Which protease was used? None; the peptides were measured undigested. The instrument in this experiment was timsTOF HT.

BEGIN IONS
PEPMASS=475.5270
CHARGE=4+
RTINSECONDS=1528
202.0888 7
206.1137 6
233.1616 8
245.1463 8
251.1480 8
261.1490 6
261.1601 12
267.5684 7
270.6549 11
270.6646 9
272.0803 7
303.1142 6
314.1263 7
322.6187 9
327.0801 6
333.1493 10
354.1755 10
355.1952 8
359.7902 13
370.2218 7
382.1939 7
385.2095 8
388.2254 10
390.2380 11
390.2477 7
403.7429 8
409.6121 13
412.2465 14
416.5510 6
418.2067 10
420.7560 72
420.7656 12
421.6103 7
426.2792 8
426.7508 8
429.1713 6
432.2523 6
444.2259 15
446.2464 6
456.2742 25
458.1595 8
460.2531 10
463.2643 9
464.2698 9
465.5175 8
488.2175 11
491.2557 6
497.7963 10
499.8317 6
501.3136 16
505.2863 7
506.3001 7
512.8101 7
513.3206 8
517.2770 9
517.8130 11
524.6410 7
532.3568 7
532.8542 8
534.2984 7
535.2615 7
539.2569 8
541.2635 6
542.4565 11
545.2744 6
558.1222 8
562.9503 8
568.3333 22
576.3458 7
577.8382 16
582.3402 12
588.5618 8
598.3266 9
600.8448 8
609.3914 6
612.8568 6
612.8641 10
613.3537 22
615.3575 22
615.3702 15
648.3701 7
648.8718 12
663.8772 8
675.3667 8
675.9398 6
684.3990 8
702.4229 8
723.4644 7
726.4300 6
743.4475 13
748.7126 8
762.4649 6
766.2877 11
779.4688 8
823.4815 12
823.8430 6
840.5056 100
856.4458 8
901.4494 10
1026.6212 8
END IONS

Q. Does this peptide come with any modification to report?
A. None.

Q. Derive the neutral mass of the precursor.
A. The m/z less the proton mass (1.00728), all multiplied by 4, is 1898.079 Da.

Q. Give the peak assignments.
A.
m/z 840.5056: y7
m/z 420.7560: y7^2
m/z 456.2742: y8^2
m/z 615.3575: y5
m/z 568.3333: y10-H2O^2
m/z 501.3136: y4
m/z 412.2465: y7-NH3^2
m/z 743.4475: y6
m/z 823.4815: y7-NH3
m/z 388.2254: y3
m/z 598.3266: y5-NH3
m/z 385.2095: internal-AAEL
m/z 370.2218: y3-H2O
m/z 512.8101: y9^2
m/z 648.3701: y12^2
m/z 612.8568: y11^2
m/z 726.4300: y6-NH3

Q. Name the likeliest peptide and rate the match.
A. LTKNFAAELAPKNIRVN (very high, 99%)

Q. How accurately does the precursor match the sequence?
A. That is an error of +2.7 ppm, since the calculated m/z is 475.5257.

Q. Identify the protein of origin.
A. Dehydrogenase/reductase SDR family member 4 (Dhrs4, Q99LB2), residues 193 to 209.

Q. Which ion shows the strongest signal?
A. m/z 840.5056, ion y7, the last 7 residues (PKNIRVN), charge 1+.

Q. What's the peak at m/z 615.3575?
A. The ion y5 gives the peak at m/z 615.3575; it corresponds to the last 5 residues (NIRVN), charge 1+.